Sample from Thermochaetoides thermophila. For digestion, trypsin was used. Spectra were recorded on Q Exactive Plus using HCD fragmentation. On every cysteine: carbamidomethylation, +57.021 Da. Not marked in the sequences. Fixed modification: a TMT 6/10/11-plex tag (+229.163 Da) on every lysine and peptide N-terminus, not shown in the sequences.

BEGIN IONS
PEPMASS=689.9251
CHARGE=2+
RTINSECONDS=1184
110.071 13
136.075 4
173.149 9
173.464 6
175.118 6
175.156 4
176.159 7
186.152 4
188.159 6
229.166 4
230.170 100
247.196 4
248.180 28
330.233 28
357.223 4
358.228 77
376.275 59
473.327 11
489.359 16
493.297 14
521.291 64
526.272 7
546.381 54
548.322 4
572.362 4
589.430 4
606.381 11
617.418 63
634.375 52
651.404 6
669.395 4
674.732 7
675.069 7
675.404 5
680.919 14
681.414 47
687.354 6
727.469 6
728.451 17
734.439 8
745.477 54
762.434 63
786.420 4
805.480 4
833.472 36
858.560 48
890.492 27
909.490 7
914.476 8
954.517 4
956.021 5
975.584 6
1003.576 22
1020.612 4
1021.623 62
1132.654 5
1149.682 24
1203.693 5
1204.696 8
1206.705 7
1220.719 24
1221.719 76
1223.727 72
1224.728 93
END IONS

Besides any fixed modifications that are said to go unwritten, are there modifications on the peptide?
No, there is none to report.

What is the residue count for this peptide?
8 residues.

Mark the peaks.
376.275 is y(1) +K, 489.359 is y(2) +L, 546.381 is y(3) +G, 617.418 is y(4) +A, 745.477 is y(5) +Q, 858.560 is y(6) +L, 1021.623 is y(7) +Y, 358.228 is b(1) +Q, 521.291 is b(2) +Y, 634.375 is b(3) +L, 762.434 is b(4) +Q, 833.472 is b(5) +A, 890.492 is b(6) +G, 1003.576 is b(7) +L, 728.451 is y(5)-NH3, 330.233 is a(1), 493.297 is a(2), 606.381 is a(3), 734.439 is a(4), 805.480 is a(5), 975.584 is a(7), 680.919 is parent-H2O²⁺, 681.414 is parent-NH3²⁺, 136.075 is imm(Y), 230.170 is intact tag

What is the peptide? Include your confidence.
1. QYLQAGLK (99%)

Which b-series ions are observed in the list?
b1, b2, b3, b4, b5, b6 and b7.

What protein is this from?
Mitochondrial import inner membrane translocase subunit TIM44 (CTHT_0056450, G0SC98, Chaetomium thermophilum), residues 423 to 430.

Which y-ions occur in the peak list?
y1, y2, y3, y4, y5, y6 and y7.